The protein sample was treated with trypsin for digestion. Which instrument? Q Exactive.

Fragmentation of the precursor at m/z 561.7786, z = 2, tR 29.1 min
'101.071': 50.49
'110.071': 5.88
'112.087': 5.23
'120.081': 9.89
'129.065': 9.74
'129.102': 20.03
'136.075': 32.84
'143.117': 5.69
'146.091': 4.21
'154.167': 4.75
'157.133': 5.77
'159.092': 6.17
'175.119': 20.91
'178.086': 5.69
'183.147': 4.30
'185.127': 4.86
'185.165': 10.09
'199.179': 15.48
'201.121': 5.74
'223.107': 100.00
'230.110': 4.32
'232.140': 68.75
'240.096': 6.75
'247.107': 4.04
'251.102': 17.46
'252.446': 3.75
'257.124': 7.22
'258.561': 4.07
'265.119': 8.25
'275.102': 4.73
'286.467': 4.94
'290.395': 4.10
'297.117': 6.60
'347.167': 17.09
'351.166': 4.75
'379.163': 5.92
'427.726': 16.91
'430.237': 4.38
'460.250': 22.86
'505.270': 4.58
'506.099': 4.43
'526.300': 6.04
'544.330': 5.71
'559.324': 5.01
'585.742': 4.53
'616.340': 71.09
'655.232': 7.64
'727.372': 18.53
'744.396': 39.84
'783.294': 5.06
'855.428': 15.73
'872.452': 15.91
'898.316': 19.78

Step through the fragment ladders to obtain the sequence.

Precursor record: m/z 561.7786 | charge 2+ | neutral mass 1121.543 Da.

From the C-terminus, the y series, with water plus one proton (19.018) as its origin:
y1 175.119: +156.101 = R
y2 232.140: +57.021 = G
y3 347.167: +115.027 = D
y4 460.250: +113.083 = L/I
y5 559.324: +99.074 = V
y6 616.340: +57.016 = G
y7 744.396: +128.056 = Q
y8 872.452: +128.056 = Q
From: last y ion; to: whole peptide (MH+); difference: 250.10 = tentatively S + Y, order unknown

b series, N-terminal residue first, counted from a proton (1.007):
b2 251.102: +250.095 = tentatively S + Y, order unknown
b3 379.163: +128.061 = Q

These steps get as far as <gap 250.095>QQGVLDGR, leaving the gaps open. L = Leu or Ile.

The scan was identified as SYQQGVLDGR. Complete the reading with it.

Gap 250.095 -> SY (250.095)
The peptide's calculated mass is 1121.547 Da.

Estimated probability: 0.99
Identified fragments:
175.119 → y1
232.140 → y2
347.167 → y3
460.250 → y4
559.324 → y5
616.340 → y6
744.396 → y7
872.452 → y8
251.102 → b2
379.163 → b3
727.372 → y7-NH3
855.428 → y8-NH3
427.726 → y8-H2O²⁺
223.107 → a2
351.166 → a3
257.124 → int(QQ)
101.071 → imm. Q
112.087 → imm. R-NH3
136.075 → imm. Y